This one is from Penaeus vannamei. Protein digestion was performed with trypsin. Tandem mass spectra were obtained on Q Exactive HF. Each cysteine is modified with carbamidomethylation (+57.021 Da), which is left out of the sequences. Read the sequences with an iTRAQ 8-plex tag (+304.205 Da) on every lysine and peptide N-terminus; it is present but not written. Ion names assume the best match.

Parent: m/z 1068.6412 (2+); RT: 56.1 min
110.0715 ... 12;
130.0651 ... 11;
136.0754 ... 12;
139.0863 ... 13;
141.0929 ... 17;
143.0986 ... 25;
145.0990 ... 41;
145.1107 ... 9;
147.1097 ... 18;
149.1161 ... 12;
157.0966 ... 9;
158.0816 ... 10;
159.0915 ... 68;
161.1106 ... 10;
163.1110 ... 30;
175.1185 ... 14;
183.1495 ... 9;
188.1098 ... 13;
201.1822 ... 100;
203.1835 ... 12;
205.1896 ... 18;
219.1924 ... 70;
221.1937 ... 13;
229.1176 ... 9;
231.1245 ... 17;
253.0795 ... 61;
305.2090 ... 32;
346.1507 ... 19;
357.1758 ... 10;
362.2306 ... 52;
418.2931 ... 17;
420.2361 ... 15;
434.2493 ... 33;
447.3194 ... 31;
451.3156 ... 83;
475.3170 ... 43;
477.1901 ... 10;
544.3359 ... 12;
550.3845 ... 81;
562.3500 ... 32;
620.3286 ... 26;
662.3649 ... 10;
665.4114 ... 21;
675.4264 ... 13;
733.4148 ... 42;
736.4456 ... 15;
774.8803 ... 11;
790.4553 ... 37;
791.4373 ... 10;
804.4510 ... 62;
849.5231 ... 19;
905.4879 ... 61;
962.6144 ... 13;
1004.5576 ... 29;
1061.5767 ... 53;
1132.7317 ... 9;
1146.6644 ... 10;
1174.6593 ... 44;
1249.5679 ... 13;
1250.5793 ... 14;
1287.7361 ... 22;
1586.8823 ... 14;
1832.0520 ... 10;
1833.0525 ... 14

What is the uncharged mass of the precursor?
2135.268 Da. Working: subtract the proton mass 1.00728 from the m/z, then multiply by 2.

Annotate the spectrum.
y1 +K	451.3156
y2 +V	550.3845
y3 +D	665.4114
y4 +A	736.4456
y5 +L	849.5231
y6 +I	962.6144
y8 +GI	1132.7317
b1 +G	362.2306
b2 +L	475.3170
b3 +S	562.3500
b4 +L	675.4264
b5 +D	790.4553
b6 +D	905.4879
b7 +V	1004.5576
b8 +G	1061.5767
b9 +I	1174.6593
b10 +I	1287.7361
b13 +LAD	1586.8823
b3-18	544.3359
a2	447.3194
a9	1146.6644
int. VG	157.0966
int. LD	229.1176
intact tag	305.2090

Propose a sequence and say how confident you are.
GLSLDDVGIILADVK
Estimated confidence: 99%

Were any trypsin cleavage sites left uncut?
No, none.

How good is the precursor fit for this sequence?
The calculated m/z equals 1068.6404; accordingly, the error equals +0.7 ppm.